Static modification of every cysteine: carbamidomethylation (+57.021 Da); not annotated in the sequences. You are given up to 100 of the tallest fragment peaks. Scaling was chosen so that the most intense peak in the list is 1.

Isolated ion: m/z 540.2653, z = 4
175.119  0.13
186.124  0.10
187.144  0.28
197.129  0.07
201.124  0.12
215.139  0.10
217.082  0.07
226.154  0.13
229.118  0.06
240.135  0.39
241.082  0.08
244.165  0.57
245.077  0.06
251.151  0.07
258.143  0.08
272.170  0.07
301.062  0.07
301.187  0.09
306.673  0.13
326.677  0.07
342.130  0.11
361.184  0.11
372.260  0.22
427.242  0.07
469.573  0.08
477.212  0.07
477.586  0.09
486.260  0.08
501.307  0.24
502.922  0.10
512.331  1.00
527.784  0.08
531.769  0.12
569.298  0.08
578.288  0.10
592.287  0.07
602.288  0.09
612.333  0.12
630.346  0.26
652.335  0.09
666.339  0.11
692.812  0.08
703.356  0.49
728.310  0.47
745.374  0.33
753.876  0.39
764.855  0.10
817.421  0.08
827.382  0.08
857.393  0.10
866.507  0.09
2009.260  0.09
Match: (+42.01)-SEKPEDVKVEETDEEKPK
Est. probability: 99%
PTMs: acetylation on the N-terminus
Molecular formula: C91H148N22O38
Theoretical neutral mass: 2157.0325 Da
Precursor error: -0.2 ppm
Matched intensity: 41%
From protein: BSD domain-containing protein (CELE_Y97E10AR.6, Q965R9)
Residues: 2-19
Species: Caenorhabditis elegans
Measured neutral mass: 2157.032 Da
Order not shown by the fragments: S1-D6, E11-T12, P17-K18
Peak annotations: y2-H2O at 226.154 | b2-H2O at 241.082 | y2 at 244.165 | y4++ at 251.151 | y5-H2O++ at 306.673 | int PED at 342.130 | y3 at 372.260 | y12+++ at 477.586 | int KVEE at 486.260 | y4 at 501.307 | b9++ at 527.784 | b10++ at 592.287 | y10++ at 602.288 | y5-H2O at 612.333 | y5 at 630.346 | y11++ at 666.339 | b6 at 728.310 | y6 at 745.374 | b13++ at 764.855 | b7 at 827.382

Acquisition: The material is from Caenorhabditis elegans. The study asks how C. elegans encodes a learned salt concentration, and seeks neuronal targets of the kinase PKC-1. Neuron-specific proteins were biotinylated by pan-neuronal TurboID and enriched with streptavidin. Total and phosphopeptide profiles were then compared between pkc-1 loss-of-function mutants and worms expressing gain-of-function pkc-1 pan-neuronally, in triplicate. Conditions of this sample: material: whole animals, neuronal proteins labelled by TurboID; genotype: pan-neuronal pkc-1(A160E) gain of function; pan-neuronal TurboID; time: young adult; extract: streptavidin-enriched proteins, total peptides. Digestion of the proteins employed trypsin. The fragmentation method was HCD, and the measurements were made on Q Exactive HF.